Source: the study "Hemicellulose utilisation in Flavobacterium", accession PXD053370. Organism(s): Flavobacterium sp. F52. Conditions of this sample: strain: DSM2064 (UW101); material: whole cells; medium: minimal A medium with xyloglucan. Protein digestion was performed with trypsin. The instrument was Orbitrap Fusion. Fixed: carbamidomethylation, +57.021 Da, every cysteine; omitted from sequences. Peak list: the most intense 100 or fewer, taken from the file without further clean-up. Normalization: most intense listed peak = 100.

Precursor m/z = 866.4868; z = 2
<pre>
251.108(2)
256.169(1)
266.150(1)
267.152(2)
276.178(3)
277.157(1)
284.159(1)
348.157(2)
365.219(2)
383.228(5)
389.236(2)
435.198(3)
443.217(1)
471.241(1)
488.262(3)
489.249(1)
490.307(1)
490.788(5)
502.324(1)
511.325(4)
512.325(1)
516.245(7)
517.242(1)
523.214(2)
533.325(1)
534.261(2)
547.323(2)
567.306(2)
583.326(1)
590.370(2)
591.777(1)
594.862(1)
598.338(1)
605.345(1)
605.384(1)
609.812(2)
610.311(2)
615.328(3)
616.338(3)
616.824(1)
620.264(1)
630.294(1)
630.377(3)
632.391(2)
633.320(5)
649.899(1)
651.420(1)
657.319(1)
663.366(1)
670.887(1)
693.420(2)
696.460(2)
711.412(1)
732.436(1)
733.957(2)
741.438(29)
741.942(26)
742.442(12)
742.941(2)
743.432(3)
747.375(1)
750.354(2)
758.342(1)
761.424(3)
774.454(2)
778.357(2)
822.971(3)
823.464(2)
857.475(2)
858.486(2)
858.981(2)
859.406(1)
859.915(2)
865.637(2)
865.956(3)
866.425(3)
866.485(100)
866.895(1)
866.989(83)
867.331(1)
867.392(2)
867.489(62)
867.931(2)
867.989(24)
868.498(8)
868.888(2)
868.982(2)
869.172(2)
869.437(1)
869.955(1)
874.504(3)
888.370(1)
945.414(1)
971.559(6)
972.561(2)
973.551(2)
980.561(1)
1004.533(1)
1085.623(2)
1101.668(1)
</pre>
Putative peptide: SYPSVVKPMLQLIEK
P(correct): 0.99
Modifications: none
Formula: C80H134N18O22S
Calculated mass: 1730.9641 Da
Cleavages seen: 10 of 14
Stretches of unproven order: S4-V5, M9-L10, I13-K15
Assigned peaks: y3 389.236, y4 502.324, y5 630.377, y7 874.504, y8 971.559, y13^2 741.438, y14^2 822.971, b3 348.157, b5 534.261, b6 633.320, b7 761.424, y13-H2O^2 732.436, b5-H2O 516.245, b12-H2O^2 663.366, precursor-H2O^2 857.475, precursor^2 866.485, int(PSV-H2O) 266.150, int(PSV) 284.159, int(PSVV) 383.228, int(PSVVK) 511.325, int(PMLQL) 583.326, int(PSVVK) isotope 512.325, y13^2 isotope 741.942, y13^2 2nd isotope 742.442, y13^2 3rd isotope 742.941, precursor^2 isotope 866.989, precursor^2 2nd isotope 867.489, precursor^2 3rd isotope 867.989, y8 isotope 972.561